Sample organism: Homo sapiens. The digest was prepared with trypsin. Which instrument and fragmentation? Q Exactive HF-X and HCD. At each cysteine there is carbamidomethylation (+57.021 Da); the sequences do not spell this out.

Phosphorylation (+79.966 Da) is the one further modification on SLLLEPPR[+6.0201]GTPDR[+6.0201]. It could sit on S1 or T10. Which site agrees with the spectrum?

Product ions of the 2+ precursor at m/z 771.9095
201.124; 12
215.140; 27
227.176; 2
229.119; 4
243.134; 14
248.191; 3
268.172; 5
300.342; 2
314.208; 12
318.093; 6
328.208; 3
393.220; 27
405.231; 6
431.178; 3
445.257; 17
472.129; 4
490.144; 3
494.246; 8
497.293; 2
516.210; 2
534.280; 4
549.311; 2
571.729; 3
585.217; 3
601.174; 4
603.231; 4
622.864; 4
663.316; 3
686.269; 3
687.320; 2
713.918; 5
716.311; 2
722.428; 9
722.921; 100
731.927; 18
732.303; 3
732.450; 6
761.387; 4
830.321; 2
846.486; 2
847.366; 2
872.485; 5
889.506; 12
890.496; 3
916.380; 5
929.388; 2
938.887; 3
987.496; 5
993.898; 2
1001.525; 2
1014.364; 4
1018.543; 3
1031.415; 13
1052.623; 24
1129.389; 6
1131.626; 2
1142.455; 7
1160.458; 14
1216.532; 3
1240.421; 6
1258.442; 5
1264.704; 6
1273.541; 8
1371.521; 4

Modification at T10 explains b2 at 201.124, b3 at 314.208 and y8 2+ at 494.246; modification at S1 does not. Position of the modification: T10. Written out: SLLLEPPR[+6.0201]GT[+79.9663]PDR[+6.0201].

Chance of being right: 0.99
Assignments:
- precursor-H3PO4 2+, 722.92
- LE-CO internal, 215.14
- y3, 393.22
- b10-H3PO4, 1052.62
- y8-H3PO4 2+, 445.26
- LE internal, 243.13
- b2, 201.12
- b3, 314.21
- y8-H3PO4, 889.51
- y8 2+, 494.25
- b12-H3PO4, 1264.70
- y11-H3PO4 2+, 622.86
- y9-H3PO4, 1018.54
- LL internal, 227.18
- y10-H3PO4, 1131.63